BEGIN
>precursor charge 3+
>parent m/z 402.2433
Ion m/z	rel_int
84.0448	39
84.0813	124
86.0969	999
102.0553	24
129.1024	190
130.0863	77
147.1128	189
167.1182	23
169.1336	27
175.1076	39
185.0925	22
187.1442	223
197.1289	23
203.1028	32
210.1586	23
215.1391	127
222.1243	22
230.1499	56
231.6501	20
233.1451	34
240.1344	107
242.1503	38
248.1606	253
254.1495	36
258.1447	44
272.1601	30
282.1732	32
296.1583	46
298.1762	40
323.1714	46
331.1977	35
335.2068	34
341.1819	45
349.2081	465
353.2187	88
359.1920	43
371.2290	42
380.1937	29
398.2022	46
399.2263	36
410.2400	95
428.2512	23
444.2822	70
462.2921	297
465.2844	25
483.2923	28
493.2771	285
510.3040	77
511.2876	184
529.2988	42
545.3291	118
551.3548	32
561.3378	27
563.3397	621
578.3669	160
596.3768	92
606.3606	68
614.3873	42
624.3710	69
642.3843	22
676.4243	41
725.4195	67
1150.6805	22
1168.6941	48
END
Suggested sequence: EKIGTITLTTK
Estimated confidence: 99%
Lower-ranked matches: none in contention
Error: +0.5 ppm; Protein: Uncharacterized protein (NVIE_016740, A0A060HS03); Position in protein: 746-756; Taxon: Nitrososphaera viennensis; Observed mass: 1203.708 Da
What each peak is:
147.1128,y1
248.1606,y2
349.2081,y3
175.1076,y3^2+
462.2921,y4
231.6501,y4^2+
563.3397,y5
282.1732,y5^2+
676.4243,y6
258.1447,b2
371.2290,b3
428.2512,b4
529.2988,b5
642.3843,b6
129.1024,y1-18
130.0863,y1-17
331.1977,y3-18
444.2822,y4-18
545.3291,y5-18
465.2844,y9-18^2+
240.1344,b2-18
353.2187,b3-18
410.2400,b4-18
511.2876,b5-18
624.3710,b6-18
725.4195,b7-18
102.0553,a1
230.1499,a2
614.3873,a6
185.0925,int TT-18
187.1442,int TI-28
197.1289,int TI-18
203.1028,int TT
215.1391,int TI
254.1495,int IGT-18
272.1601,int IGT
84.0448,immonium E-18
84.0813,immonium K-17
86.0969,immonium L/I

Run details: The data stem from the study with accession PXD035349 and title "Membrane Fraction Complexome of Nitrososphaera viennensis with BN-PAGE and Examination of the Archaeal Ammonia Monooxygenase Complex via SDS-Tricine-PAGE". Organism of origin: Nitrososphaera viennensis EN76. Digested with trypsin. Acquisition was done on Q Exactive HF. The software merged each recognised isotope cluster into one peak at charge 1.